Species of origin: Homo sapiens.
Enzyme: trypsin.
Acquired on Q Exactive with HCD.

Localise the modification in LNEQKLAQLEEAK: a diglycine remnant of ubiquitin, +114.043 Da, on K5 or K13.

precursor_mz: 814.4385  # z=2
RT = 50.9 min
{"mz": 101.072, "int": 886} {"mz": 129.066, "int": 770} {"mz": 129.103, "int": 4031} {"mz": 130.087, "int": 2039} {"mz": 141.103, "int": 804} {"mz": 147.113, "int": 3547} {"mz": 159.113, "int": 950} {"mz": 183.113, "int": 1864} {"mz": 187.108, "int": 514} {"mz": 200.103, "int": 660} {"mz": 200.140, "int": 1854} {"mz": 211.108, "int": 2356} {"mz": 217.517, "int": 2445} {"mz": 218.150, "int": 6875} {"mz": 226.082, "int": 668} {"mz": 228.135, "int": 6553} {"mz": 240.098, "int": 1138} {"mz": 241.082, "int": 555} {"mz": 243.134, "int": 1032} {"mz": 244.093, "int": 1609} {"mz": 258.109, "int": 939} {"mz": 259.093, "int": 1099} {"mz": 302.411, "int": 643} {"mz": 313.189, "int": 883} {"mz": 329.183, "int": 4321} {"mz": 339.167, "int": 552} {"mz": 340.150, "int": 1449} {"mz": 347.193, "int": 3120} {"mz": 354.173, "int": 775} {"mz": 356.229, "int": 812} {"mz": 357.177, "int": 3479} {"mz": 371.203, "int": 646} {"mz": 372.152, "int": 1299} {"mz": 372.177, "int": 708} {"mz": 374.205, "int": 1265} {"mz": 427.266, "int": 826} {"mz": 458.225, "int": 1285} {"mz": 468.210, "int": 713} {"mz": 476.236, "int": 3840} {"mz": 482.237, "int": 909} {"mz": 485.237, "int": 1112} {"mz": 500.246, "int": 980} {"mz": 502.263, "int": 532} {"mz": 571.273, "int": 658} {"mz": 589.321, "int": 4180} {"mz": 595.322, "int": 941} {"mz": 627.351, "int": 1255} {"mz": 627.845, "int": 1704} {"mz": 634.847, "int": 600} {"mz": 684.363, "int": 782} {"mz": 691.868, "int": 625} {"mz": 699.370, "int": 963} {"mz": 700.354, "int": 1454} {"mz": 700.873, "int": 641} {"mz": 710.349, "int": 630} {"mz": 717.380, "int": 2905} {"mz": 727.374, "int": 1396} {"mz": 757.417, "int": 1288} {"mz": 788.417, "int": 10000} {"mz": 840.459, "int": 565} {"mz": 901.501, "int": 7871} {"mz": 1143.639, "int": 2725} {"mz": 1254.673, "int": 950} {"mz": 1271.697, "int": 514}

The site that agrees with y2+ at 218.150, y7+ at 788.417 and y8+ at 901.501 is K5 and not K13. With the modification at K5, the peptide reads LNEQK[+114.0429]LAQLEEAK.

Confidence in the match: 99%
Peak identities:
ion	m/z
y7+	788.417
y8+	901.501
y2+	218.150
b2+	228.135
a3+	329.183
y5+	589.321
y1-H2O+	129.103
y4+	476.236
y1+	147.113
b3+	357.177
y3+	347.193
y6+	717.380
y9+	1143.639
b2-NH3+	211.108
y1-NH3+	130.087
a2+	200.140
y10-NH3++	627.845
int(NE)	244.093
y6-NH3+	700.354
b3-NH3+	340.150
b5+	727.374
int(NEQ)	372.152
y4-H2O+	458.225
y10-H2O++	627.351
int(EQ-H2O)	240.098
b4+	485.237
int(EE)	259.093
int(LE)	243.134
int(EQK[+114.0429])	500.246
y6-H2O+	699.370
y10-NH3+	1254.673
int(EQ)	258.109
int(EQK[+114.0429]-H2O)	482.237
Q immonium	101.072
int(LAQ)	313.189
int(K[+114.0429]LA)	427.266
int(K[+114.0429]L)	356.229
b4-NH3+	468.210
int(LEE)	372.177
int(NE-H2O)	226.082
int(AQ)	200.103
int(QK[+114.0429])	371.203
y11++	700.873
b5-NH3+	710.349
y11-H2O++	691.868
b6+	840.459
int(EE-H2O)	241.082
b3-H2O+	339.167
y10+	1271.697